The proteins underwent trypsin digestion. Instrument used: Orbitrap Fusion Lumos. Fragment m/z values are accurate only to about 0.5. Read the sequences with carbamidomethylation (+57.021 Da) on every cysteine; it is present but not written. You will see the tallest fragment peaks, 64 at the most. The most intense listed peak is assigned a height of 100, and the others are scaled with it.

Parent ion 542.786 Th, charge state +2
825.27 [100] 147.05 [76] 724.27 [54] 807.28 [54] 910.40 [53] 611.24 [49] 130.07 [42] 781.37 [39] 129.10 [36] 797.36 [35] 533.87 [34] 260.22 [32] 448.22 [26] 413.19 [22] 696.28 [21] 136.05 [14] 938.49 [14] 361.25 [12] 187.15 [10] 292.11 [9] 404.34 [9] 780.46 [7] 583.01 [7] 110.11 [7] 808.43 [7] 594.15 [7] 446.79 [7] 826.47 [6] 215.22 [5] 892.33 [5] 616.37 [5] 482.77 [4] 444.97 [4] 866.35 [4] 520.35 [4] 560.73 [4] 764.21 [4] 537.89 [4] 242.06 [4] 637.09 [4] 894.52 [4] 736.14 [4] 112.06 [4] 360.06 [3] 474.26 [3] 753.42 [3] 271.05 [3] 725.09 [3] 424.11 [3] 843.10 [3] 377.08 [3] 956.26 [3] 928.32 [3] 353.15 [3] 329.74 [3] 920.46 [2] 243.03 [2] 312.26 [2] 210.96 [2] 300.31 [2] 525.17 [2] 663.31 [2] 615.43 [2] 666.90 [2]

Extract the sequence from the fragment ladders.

Neutral mass 1083.557 Da (precursor m/z 542.786, 2+).

In the y series, reading runs from the C-terminus and begins at water plus a proton (19.018):
y1 147.05: +128.03 = K/Q
y2 260.22: +113.17 = L/I
y3 361.25: +101.03 = T
y4 474.26: +113.01 = L/I
y6 797.36: +323.10 = a mass that would fit C(+57.02) + Y, or H + W
Gap between the last y ion and the whole peptide (MH+): 287.20 = a mass that would fit M + R, or T + W

b ions: N-terminus first, starting mass one proton (1.007):
b 448.22: +447.21 = a gap (residues unknown)
b 611.24: +163.02 = Y
b 724.27: +113.03 = L/I
b 825.27: +101.00 = T
b 938.49: +113.22 = L/I
The gap from the last b ion to the whole peptide (MH+, less water) is 128.06, which corresponds to K/Q

b 448.22 plus y 797.36 differs from the neutral mass plus two protons by 160.01 = C(+57.02)

Result: (287.20 Da)CYLTL(K/Q), incomplete where a mass is shown. L = Leu or Ile.

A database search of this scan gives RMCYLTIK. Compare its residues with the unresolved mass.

The gap of 287.20 is RM, calculated 287.142.
The whole peptide comes to 1083.557 Da, against 1083.557 measured.

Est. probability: 99%
Interpreted peaks:
147.05 y1
260.22 y2
361.25 y3
474.26 y4
797.36 y6
448.22 b3
611.24 b4
724.27 b5
825.27 b6
413.19 b6^2+
938.49 b7
130.07 y1-NH3
780.46 y6-NH3
271.05 b2-NH3
594.15 b4-NH3
807.28 b6-H2O
404.34 b6-H2O^2+
920.46 b7-H2O
129.10 a1
696.28 a5
533.87 precursor-H2O^2+
136.05 immonium Y
725.09 b5 iso1